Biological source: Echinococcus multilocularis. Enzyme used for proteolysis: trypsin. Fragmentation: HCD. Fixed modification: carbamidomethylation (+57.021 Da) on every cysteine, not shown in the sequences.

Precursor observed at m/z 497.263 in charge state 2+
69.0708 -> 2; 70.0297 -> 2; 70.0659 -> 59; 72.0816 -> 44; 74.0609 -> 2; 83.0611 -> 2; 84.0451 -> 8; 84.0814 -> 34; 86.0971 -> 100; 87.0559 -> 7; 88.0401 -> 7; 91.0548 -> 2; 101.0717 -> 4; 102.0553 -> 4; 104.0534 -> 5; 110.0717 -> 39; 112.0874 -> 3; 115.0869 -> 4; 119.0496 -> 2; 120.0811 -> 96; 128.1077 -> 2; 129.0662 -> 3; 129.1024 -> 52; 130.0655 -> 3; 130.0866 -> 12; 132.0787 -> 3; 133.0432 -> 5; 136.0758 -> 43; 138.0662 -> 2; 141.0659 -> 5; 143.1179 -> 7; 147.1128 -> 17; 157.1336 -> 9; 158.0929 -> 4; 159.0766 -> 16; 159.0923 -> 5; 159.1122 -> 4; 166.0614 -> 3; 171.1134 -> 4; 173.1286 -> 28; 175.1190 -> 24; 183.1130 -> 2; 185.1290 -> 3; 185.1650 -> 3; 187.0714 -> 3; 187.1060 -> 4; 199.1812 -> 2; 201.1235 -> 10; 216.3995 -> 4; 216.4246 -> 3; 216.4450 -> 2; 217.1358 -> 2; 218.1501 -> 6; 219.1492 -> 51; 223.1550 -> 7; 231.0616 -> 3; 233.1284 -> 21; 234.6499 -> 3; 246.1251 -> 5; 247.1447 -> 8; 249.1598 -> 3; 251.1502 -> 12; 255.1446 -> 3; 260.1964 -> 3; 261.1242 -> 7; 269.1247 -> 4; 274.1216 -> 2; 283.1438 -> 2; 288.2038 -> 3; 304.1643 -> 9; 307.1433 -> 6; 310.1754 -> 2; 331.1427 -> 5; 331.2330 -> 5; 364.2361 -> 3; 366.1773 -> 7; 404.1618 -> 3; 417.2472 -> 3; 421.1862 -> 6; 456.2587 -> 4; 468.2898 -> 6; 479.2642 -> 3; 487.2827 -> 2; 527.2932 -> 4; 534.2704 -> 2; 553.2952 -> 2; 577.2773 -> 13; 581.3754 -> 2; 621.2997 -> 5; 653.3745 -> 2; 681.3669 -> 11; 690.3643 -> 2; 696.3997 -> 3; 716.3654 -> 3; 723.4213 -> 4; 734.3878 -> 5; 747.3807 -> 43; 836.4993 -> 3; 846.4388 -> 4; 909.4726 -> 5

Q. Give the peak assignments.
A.
* 175.12 = y1 +R
* 747.38 = y6
* 846.44 = y7 +V
* 247.14 = b2 +FV
* 304.16 = b3 +G
* 417.25 = b4 +I
* 577.28 = b5 +C
* 690.36 = b6 +I
* 158.09 = y1-NH3
* 219.15 = a2
* 331.14 = int. GIC
* 72.08 = immonium V
* 84.05 = immonium E-H2O
* 86.10 = immonium L/I
* 102.06 = immonium E
* 112.09 = immonium R-NH3
* 120.08 = immonium F
* 133.04 = immonium C(cam)

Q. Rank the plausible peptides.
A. FVGICIER [99%]